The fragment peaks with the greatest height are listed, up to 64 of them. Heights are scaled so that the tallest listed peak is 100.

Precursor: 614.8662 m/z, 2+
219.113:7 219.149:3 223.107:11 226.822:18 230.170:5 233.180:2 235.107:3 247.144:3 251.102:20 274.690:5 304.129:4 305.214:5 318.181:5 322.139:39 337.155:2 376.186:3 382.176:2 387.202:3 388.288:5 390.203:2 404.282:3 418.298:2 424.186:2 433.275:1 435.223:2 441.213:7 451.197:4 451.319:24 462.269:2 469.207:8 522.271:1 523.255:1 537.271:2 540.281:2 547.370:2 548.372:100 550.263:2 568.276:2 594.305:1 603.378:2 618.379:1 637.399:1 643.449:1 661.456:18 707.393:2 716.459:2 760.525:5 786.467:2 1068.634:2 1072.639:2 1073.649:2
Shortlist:
1) SYAFVLPK[TMTpro] | 0.99
PTMs: a TMTpro tag on K8 | Theoretical neutral mass: 1227.7188 Da | Error: -0.8 ppm | Share of listed intensity explained: 77% | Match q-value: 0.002 | Protein match: Large ribosomal subunit protein uL4 (rplD, P61061) | Protein's organism: Bdellovibrio bacteriovorus
Labelled peaks:
int. AF: 219.113
int. FV-CO: 219.149
a2: 223.107
int. YA: 235.107
int. FV: 247.144
b2: 251.102
b3-H2O: 304.129
whole tag: 305.214
int. AFV: 318.181
b3: 322.139
int. YAF: 382.176
a4: 441.213
b4-H2O: 451.197
y1: 451.319
b4: 469.207
a5: 540.281
y2: 548.372
b5-H2O: 550.263
b5: 568.276
y3-H2O: 643.449
y3: 661.456
y4: 760.525

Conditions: The protein sample was treated with trypsin for digestion. Run on Orbitrap Fusion Lumos.